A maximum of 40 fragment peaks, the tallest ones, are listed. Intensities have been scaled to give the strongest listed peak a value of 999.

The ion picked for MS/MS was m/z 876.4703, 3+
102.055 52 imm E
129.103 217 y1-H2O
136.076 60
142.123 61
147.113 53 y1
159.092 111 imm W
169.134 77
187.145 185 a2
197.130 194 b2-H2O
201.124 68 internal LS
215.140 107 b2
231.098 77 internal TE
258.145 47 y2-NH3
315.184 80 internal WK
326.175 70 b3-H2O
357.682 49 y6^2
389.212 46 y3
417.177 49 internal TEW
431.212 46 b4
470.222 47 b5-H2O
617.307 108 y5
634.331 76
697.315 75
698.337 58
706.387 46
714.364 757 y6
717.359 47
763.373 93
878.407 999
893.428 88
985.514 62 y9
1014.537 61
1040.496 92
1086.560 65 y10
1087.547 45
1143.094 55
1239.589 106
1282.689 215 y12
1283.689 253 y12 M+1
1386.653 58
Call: LTESGLSITEWKPVTGTLPPMNQK 0.90
Theoretical neutral mass: 2626.3676 Da | Error: +8.2 ppm | Matched intensity: 59% | Bond coverage: 9 of 23 | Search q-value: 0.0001 | Protein match: Heme A synthase COX15 (COX15, P40086) | Location: 109-132 | Neutral mass: 2626.389 Da | Order not fixed by the main ion series: L1-T2, E3-S4, G5-K12, P13-V14, G16-L18, P20-M21, N22-Q23

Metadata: Taxon: Saccharomyces cerevisiae. Conditions of this sample: material: mitochondria; genotype: fmp40 deletion; method: Orbitrap Exploris 480, DDA positive mode. Proteolysis: trypsin. The peptide ions were fragmented by HCD.